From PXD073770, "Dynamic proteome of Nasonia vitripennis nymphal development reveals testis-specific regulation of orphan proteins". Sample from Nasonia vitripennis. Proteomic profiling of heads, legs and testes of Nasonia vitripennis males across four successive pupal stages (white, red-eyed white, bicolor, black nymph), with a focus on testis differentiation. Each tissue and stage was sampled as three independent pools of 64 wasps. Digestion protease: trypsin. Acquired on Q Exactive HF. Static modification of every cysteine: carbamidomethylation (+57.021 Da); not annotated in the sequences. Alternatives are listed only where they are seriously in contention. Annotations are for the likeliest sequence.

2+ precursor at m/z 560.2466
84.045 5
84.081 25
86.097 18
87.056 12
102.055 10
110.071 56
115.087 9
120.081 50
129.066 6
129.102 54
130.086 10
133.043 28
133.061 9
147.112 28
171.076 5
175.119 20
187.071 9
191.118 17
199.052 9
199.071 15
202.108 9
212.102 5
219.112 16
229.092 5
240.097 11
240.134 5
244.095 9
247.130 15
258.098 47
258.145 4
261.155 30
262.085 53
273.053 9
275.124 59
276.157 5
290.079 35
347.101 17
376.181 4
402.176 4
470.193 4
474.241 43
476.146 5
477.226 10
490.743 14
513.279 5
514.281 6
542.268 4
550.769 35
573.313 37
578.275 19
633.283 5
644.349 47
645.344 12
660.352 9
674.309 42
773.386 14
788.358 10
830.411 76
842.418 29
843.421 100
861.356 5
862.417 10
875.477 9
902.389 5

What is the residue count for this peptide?
Its length is 10 residues.

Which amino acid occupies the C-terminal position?
Arginine, i.e. R.

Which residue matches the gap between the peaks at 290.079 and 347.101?
It works out to 57.022, which fits glycine (G) (residue mass 57.021).

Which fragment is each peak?
830.411 y8; 262.085 a2; 644.349 y6; 474.241 y4; 573.313 y5; 290.079 b2; 133.043 a1; 175.119 y1; 347.101 b3; 773.386 y7; 87.056 imm(N); 102.055 imm(E); 84.045 imm(E-H2O); 476.146 b4

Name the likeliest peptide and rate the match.
CEGEAVANNR - 99%

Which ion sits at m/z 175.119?
m/z 175.119 = y1; the last residue (R), charge 1+.